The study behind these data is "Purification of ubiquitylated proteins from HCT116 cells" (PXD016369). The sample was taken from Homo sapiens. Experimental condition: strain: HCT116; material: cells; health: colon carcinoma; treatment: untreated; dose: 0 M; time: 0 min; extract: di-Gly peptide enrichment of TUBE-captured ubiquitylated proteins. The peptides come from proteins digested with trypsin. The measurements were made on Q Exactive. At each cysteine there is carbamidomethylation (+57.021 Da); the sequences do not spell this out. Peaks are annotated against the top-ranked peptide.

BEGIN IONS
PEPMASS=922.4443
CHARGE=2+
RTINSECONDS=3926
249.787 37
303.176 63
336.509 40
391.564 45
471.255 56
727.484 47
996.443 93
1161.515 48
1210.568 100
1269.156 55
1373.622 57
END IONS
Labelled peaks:
- 303.176: y2
- 471.255: b3
- 996.443: y8
- 1210.568: y10
- 1373.622: y11
Suggested sequence: VEK(gg)YTISQEAYDQR
Confidence: probable, 90%
Lower-ranked matches: none
PTMs: a diglycine remnant of ubiquitin on K3; Explained intensity: 58%; Backbone bonds with an ion: 4 of 13; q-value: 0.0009; From protein: Tubulin-folding cofactor B (TBCB, Q99426); Protein positions: 104-117; Order taken from the database: V1-K3, T5-I6, S7-D12, Q13-R14